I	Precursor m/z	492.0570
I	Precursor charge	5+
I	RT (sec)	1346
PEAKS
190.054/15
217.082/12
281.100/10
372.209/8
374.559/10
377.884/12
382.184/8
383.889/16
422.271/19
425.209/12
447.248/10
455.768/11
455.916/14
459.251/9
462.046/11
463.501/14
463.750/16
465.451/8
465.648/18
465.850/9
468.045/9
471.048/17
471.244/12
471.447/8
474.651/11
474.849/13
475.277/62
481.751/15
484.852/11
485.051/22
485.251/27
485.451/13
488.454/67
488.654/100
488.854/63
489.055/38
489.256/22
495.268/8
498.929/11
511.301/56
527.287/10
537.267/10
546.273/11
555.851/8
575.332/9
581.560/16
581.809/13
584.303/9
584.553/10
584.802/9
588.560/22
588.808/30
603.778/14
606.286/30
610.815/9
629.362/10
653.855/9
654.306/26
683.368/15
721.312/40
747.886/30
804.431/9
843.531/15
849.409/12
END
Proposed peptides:
1) (pyro)-QRNILREKQTDEIKDTRNES: 0.99
PTMs: cyclisation to pyroglutamate on the N-terminus
Formula: C100H170N34O38
Calculated mass: 2455.2415 Da
Error: +2.9 ppm
Intensity explained: 55%
Source protein: Alpha-S1-casein (CSN1S1, P47710)
Protein positions: 52-71
Taxon: Homo sapiens
Observed mass: 2455.249 Da
Annotated peaks:
precursor-NH3^5+	488.654
precursor-H2O^5+	488.454
precursor-NH3^5+ isotope	488.854
b8^2+	511.301
y6	721.312
precursor-NH3^5+ 2nd isotope	489.055
b12^2+	747.886
y5	606.286
y11^2+	654.306
precursor-NH3^5+ 3rd isotope	489.256
b9^3+	383.889
y8^2+	481.751
b11^2+	683.368
y10^2+	603.778
b11^3+	455.916
y7	849.409
y2-H2O	217.082
y7^2+	425.209
b12^3+	498.929
y9^2+	546.273
b7^2+	447.248
y9-H2O^2+	537.267
b9^2+	575.332
b13^2+	804.431
b4	495.268
b3	382.184

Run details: Taxonomy: Homo sapiens. Breast milk peptide extracts analysed by HPLC-high resolution MS/MS on a Q Exactive instrument; peptides matched to bovine milk proteins. Sample conditions: material: breast milk. Dissociation method: HCD.